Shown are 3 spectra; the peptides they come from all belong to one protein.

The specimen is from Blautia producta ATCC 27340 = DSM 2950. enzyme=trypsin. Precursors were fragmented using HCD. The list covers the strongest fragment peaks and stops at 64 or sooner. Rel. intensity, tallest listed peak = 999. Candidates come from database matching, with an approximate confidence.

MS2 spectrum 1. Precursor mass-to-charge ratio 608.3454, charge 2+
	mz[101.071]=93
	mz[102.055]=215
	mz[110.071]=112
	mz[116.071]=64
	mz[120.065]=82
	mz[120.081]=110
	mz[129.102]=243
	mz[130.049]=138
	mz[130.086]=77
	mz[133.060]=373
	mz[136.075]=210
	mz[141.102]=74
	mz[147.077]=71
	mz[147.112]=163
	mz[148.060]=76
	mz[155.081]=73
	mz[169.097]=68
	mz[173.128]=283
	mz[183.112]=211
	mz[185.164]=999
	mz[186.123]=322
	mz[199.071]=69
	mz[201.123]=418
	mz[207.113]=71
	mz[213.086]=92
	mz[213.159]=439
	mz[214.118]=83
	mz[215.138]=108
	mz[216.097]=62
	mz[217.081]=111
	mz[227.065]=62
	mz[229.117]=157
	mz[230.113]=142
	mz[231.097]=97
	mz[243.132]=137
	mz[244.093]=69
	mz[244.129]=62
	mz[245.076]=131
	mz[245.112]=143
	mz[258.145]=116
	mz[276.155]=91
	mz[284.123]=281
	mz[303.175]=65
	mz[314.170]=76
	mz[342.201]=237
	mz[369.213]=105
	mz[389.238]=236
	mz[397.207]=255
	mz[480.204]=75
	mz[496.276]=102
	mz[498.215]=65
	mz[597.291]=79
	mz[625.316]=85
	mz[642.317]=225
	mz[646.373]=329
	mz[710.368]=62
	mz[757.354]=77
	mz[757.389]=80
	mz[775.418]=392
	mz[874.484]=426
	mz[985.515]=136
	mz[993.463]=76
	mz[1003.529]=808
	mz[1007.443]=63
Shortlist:
1. VIEVEGTVLEK [0.99]
Ion assignments:
y1: 147.11
y2: 276.16
y3: 389.24
y6: 646.37
y7: 775.42
y8: 874.48
y9: 1003.53
b2: 213.16
b3: 342.20
y1-H2O: 129.10
y1-NH3: 130.09
y2-H2O: 258.15
y9-H2O: 985.52
b7-H2O: 710.37
a2: 185.16
int(TV-CO): 173.13
int(TV-H2O): 183.11
int(TV): 201.12
int(IE-CO): 215.14
int(EV): 229.12
int(IE): 243.13
imm E: 102.06

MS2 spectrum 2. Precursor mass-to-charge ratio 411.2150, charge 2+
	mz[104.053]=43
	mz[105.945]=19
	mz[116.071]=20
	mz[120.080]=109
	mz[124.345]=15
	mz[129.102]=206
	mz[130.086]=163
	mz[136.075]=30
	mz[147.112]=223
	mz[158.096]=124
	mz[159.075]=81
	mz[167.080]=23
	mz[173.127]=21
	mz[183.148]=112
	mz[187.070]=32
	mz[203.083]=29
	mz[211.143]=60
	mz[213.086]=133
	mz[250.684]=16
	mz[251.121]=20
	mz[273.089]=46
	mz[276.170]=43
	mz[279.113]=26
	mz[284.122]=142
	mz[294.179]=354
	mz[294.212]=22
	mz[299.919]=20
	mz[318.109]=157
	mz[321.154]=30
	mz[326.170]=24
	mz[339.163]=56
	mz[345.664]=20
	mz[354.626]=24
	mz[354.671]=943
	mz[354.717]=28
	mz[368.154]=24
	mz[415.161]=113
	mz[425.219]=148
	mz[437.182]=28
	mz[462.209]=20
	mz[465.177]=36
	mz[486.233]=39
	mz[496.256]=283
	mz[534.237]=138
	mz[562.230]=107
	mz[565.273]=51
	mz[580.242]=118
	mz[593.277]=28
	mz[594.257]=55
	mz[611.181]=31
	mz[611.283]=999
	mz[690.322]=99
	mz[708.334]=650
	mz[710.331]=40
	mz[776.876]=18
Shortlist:
1. LPN(deam)AMFK [0.99]
Ion assignments:
y1: 147.11
y2: 294.18
y3: 425.22
y4: 496.26
y5: 611.28
y6: 708.33
y6²⁺: 354.67
b2: 211.14
b3: 326.17
y1-H2O: 129.10
y1-NH3: 130.09
y2-H2O: 276.17
y5-NH3: 594.26
a2: 183.15
int(N(deam)A-CO): 159.08
int(N(deam)A): 187.07
int(AM): 203.08
int(PN(deam)): 213.09
int(MF-CO): 251.12
int(MF): 279.11
int(PN(deam)A): 284.12
int(N(deam)AM): 318.11
int(PN(deam)AM): 415.16
int(N(deam)AMF): 465.18
int(PN(deam)AMF): 562.23
imm M: 104.05
imm F: 120.08

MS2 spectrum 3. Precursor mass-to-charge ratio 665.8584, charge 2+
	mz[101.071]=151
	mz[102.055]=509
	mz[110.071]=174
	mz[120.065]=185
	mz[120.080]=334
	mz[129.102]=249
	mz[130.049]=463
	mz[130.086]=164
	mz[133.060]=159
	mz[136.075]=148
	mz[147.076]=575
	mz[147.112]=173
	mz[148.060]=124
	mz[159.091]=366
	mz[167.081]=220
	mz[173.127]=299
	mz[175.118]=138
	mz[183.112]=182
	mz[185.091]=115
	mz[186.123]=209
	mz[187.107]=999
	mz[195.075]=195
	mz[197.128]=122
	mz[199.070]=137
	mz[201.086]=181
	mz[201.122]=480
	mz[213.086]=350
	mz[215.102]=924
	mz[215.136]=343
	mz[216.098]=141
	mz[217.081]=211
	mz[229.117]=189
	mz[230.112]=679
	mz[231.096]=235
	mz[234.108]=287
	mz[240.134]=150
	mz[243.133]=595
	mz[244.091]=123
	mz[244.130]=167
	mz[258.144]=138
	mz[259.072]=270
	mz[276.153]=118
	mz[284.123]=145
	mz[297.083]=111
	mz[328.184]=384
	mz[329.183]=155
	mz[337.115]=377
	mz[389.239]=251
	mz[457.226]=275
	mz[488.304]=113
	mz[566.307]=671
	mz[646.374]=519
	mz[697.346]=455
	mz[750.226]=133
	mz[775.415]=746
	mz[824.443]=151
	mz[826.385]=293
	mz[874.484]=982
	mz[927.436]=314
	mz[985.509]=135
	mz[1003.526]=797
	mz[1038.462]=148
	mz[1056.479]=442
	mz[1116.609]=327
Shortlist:
1. DVIEVEGTVLEK [0.99]
Ion assignments:
y1: 147.11
y2: 276.15
y3: 389.24
y4: 488.30
y6: 646.37
y7: 775.42
y8: 874.48
y9: 1003.53
y10: 1116.61
b2: 215.10
b3: 328.18
b4: 457.23
y1-H2O: 129.10
y1-NH3: 130.09
y2-H2O: 258.14
y9-H2O: 985.51
a2: 187.11
imm E: 102.06

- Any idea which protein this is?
  Translation initiation factor IF-1 (infA, A0ABX6JG12).

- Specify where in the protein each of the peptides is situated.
  DVIEVEGTVLEK (5-16), VIEVEGTVLEK (6-16), LPNAMFK (17-23).

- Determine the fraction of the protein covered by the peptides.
  Residue count: 19 covered of 72 total (26%).